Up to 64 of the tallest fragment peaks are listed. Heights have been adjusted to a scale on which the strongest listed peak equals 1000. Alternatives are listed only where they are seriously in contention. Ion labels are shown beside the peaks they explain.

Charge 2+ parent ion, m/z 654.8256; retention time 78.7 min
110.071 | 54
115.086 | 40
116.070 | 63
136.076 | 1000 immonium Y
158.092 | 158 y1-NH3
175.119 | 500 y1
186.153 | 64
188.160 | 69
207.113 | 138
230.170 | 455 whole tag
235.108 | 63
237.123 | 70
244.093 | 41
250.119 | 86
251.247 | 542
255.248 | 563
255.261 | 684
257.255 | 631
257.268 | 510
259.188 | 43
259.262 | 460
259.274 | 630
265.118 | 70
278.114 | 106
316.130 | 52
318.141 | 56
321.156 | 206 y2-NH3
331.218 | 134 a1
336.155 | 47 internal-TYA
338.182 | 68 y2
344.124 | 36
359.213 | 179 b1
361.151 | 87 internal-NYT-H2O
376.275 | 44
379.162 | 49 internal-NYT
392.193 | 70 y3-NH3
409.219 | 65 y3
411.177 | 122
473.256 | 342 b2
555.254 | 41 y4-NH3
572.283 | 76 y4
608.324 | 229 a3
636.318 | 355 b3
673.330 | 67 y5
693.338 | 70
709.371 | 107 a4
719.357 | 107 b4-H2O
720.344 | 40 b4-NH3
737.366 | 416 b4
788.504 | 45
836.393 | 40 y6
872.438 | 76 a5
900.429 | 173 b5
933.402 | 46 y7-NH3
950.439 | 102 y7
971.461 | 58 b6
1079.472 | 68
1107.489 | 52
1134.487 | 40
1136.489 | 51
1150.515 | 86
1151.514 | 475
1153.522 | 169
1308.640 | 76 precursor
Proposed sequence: (tmt)-ENYTYAYR
Estimated probability: 99%
Molecular formula: C57[13C]4H86N13[15N]O18
Precursor mass error: +1.3 ppm
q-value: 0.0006
Protein: Dyp-type peroxidase C-terminal domain-containing protein (MGAL_10B038734, A0A8B6GYJ9)
Species: Mytilus galloprovincialis
Observed mass: 1307.637 Da
Order not fixed by the main ion series: none

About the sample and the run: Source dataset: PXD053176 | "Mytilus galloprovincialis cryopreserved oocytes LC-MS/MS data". organism=Mytilus galloprovincialis. Conditions of this sample: material: oocytes; multiplexed conditions: seawater control, DMSO 1.5 M, ethylene glycol 1.5 M, each cryoprotectant with flash freezing or monitored slow freezing; fraction: 2. The proteins were cleaved with trypsin. Instrument | LTQ Orbitrap Elite.